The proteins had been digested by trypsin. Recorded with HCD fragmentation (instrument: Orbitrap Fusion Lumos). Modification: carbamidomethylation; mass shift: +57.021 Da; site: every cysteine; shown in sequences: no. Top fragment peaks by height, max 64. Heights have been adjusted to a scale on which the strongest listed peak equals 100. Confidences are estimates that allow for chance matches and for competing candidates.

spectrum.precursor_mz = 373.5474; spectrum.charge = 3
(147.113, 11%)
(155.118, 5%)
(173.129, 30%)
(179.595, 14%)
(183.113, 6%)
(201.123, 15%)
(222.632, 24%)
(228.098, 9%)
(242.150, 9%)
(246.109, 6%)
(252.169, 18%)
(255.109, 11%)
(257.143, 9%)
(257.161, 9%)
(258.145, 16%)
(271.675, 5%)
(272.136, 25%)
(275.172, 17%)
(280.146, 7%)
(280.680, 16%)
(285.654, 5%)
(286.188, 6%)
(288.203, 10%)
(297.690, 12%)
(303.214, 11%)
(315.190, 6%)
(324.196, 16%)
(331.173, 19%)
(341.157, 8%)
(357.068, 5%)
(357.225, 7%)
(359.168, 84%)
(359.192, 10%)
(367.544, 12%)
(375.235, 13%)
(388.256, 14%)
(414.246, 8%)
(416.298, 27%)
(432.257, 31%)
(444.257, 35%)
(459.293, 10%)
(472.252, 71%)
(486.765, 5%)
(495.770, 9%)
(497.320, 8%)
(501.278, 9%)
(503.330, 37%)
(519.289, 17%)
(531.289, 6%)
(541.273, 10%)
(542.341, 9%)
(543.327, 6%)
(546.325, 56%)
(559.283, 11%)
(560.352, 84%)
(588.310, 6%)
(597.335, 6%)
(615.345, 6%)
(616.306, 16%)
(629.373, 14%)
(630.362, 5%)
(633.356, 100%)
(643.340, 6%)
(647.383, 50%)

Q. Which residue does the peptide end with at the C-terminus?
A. K, that is, lysine.

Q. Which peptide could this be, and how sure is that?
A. DRSLSGSLRK (near certain, 99%)

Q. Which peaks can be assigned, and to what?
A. 147.113 y1, 173.129 int(SL-CO), 183.113 int(SL-H2O), 201.123 int(SL), 252.169 y4²⁺, 255.109 b2-NH3, 258.145 int(LSG), 271.675 y5-H2O²⁺, 272.136 b2, 280.146 b5²⁺, 280.680 y5²⁺, 286.188 y2-NH3, 303.214 y2, 315.190 y6-H2O²⁺, 324.196 y6²⁺, 331.173 a3, 341.157 b3-H2O, 357.225 int(RSL), 359.168 b3, 367.544 p-H2O³⁺, 414.246 int(GSLR), 416.298 y3, 444.257 a4, 472.252 b4, 486.765 b9²⁺, 503.330 y4, 531.289 a5, 541.273 b5-H2O, 542.341 y5-H2O, 543.327 y5-NH3, 559.283 b5, 560.352 y5, 588.310 a6, 616.306 b6, 629.373 y6-H2O, 630.362 y6-NH3, 647.383 y6